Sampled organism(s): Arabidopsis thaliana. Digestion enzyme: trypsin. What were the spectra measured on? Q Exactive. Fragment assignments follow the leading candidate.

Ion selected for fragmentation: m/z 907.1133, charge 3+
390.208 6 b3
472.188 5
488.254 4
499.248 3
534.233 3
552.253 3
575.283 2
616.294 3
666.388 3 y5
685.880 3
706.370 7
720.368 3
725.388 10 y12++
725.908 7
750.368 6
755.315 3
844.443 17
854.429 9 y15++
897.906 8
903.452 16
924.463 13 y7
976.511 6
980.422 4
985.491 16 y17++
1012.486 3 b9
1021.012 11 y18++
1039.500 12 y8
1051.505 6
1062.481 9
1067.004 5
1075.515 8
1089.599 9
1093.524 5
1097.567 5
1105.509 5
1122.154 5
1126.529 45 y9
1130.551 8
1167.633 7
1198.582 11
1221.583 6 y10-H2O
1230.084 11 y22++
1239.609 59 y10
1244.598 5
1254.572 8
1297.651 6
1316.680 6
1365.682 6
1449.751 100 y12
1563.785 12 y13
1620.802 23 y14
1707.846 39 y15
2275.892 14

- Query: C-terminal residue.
  Lysine [K].

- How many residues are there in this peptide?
  The peptide has 24 residues.

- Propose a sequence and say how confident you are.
  FLEASMAYVSGNPILSDEEYDKLK
Match confidence: 0.99

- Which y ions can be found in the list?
  y5, y7, y8, y9, y10, y12, y13, y14, y15, y17, y18 and y22.

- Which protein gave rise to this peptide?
  PGR5-like protein 1B, chloroplastic (PGRL1B, Q8GYC7), residues 132 to 155; the same sequence is also encoded elsewhere (other genes: 3).

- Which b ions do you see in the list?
  b3 and b9.

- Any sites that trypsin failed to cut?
  n = 1; after K22.